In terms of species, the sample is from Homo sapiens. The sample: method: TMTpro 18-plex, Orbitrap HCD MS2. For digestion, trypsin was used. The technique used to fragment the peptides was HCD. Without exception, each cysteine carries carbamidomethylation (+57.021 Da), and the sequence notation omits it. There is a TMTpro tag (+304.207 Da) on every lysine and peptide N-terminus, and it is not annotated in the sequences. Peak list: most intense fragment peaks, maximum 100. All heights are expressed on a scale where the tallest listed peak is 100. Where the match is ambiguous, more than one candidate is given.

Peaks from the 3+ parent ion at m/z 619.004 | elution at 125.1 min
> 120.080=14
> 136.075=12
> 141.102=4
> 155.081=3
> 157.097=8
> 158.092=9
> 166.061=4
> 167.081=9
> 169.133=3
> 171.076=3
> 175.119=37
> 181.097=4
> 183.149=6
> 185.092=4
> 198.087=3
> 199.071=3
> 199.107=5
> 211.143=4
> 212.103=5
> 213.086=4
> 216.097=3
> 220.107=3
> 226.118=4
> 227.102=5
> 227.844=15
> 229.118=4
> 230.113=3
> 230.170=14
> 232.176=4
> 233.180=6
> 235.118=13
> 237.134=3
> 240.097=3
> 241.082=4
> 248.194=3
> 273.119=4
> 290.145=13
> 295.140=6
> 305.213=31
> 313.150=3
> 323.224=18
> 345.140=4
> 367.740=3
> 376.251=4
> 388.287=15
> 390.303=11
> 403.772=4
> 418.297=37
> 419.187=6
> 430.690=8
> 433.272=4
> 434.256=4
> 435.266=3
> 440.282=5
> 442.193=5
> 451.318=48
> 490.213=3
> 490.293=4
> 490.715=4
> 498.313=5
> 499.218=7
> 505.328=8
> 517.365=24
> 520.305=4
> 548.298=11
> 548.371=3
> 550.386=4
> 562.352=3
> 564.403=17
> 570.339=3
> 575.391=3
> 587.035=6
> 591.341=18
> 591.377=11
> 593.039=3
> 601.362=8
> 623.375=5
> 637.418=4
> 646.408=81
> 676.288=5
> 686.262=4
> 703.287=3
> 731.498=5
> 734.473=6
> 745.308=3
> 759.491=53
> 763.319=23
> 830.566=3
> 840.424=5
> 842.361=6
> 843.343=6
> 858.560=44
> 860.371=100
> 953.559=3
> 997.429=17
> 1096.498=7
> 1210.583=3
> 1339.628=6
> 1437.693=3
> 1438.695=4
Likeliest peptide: LVEIVHPSQEEDR
Posterior probability: 99%
Modified residues: only the fixed ones
Cleavages seen: 11 of 12
Protein: Serine/threonine-protein phosphatase 6 regulatory subunit 3 (PPP6R3, Q5H9R7)
Taxon: Homo sapiens
Neutral mass: 1853.990 Da
Order not fixed by the main ion series: Q9-E10
Peak assignments:
mz,ion
157.097,PS-CO internal
158.092,y1-NH3
167.081,PS-H2O internal
175.119,y1
185.092,PS internal
198.087,SQ-H2O internal
216.097,SQ internal
229.118,VE internal
235.118,HP internal
237.134,VH internal
273.119,y2-NH3
290.145,y2
295.140,PSQ-H2O internal
305.213,intact tag
313.150,PSQ internal
345.140,SQE internal
390.303,a1
418.297,b1
419.187,y3
430.690,y7++
442.193,PSQE internal
490.213,y8-H2O++
498.313,b6++
499.218,y8++
517.365,b2
646.408,b3
676.288,y5
686.262,PSQEED internal
731.498,a4
745.308,y6-H2O
759.491,b4
763.319,y6
830.566,a5
842.361,y7-H2O
843.343,y7-NH3
858.560,b5
860.371,y7
997.429,y8
1096.498,y9
1437.693,y12
1438.695,y12 13C